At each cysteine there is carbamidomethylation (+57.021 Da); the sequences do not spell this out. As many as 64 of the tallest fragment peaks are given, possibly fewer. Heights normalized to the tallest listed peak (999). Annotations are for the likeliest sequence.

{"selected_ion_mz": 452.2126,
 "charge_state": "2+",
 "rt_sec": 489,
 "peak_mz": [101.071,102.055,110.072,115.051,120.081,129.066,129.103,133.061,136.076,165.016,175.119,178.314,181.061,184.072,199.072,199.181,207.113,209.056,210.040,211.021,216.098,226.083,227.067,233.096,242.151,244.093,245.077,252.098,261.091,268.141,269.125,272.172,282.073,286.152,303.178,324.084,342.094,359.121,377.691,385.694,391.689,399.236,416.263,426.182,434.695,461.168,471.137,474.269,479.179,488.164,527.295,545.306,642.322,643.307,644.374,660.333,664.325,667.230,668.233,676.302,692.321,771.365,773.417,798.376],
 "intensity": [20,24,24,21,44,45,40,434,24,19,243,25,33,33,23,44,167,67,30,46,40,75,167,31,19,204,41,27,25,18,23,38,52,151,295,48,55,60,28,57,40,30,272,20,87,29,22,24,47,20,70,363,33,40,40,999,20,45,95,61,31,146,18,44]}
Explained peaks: Q immonium 101.07, E immonium 102.06, y1 175.12, a2 216.10, b2-H2O 226.08, b2-NH3 227.07, int. IQ 242.15, b2 244.09, int. DE 245.08, y2-NH3 286.15, y2 303.18, b3-NH3 342.09, b3 359.12, y6-H2O(2+) 385.69, y3-NH3 399.24, y3 416.26, b4-NH3 471.14, b4 488.16, y4-H2O 527.30, y4 545.31, y5-H2O 642.32, y5-NH3 643.31, y5 660.33, y6-NH3 771.37
Top hit: DQDEIQR
Confidence: near certain
Could also be: nothing close
Mods: none
Error: +1.4 ppm
Share of listed intensity explained: 63%
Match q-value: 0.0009
Protein's organism: Homo sapiens
Order not shown by the fragments: D1-Q2

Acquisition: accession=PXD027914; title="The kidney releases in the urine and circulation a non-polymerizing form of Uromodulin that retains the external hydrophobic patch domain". Source species: Homo sapiens. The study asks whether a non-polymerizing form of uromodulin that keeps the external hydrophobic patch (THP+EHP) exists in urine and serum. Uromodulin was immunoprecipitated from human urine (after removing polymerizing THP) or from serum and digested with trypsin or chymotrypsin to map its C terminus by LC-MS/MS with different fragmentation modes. Conditions of this sample: method: Orbitrap Fusion Lumos, trypsin digest, EThcD. Enzymatic digestion was performed using trypsin. Which fragmentation method? HCD.